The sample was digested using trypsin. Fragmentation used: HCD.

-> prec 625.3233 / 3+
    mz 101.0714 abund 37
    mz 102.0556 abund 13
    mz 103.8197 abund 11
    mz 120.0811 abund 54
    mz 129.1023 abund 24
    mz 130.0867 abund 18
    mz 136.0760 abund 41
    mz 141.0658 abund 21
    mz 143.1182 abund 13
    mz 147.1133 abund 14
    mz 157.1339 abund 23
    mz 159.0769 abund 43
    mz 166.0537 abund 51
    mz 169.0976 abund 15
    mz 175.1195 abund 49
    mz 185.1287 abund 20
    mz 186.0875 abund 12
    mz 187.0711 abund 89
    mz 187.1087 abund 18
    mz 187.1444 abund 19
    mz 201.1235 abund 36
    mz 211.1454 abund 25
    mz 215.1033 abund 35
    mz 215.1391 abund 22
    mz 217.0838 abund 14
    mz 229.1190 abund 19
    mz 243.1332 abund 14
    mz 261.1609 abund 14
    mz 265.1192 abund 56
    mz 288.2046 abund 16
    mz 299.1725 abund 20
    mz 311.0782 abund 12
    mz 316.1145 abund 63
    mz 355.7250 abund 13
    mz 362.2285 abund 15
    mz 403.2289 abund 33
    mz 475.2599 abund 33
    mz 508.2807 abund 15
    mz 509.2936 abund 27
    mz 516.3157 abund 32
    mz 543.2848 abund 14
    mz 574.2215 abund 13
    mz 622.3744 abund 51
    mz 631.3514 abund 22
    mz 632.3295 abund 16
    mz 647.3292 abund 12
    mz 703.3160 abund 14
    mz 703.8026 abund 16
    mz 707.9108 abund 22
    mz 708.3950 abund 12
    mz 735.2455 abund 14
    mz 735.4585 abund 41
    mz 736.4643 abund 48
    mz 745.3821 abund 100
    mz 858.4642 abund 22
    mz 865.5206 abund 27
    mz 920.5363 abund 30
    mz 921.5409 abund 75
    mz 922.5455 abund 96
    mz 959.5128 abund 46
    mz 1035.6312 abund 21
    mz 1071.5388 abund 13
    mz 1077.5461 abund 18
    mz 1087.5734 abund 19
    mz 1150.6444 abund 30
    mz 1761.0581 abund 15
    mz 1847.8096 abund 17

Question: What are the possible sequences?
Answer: GEEIGSTIQTLNDLIDR (0.99)

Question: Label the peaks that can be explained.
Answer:
175.12: y(1)
403.23: y(3)
516.32: y(4)
745.38: y(6)
858.46: y(7)
959.51: y(8)
1087.57: y(9)
187.07: b(2)
316.11: b(3)
159.08: a(2)
101.07: imm. Q
102.06: imm. E

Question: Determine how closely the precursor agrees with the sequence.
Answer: The deviation from the calculated m/z of 625.3216 is +2.8 ppm.

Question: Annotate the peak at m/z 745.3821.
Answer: Ion y(6) is the peak at m/z 745.3821: the last 6 residues (NDLIDR), charge 1+.

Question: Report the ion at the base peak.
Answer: Ion y(6) is the peak at m/z 745.3821: the last 6 residues (NDLIDR), charge 1+.

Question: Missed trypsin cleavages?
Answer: No missed cleavages.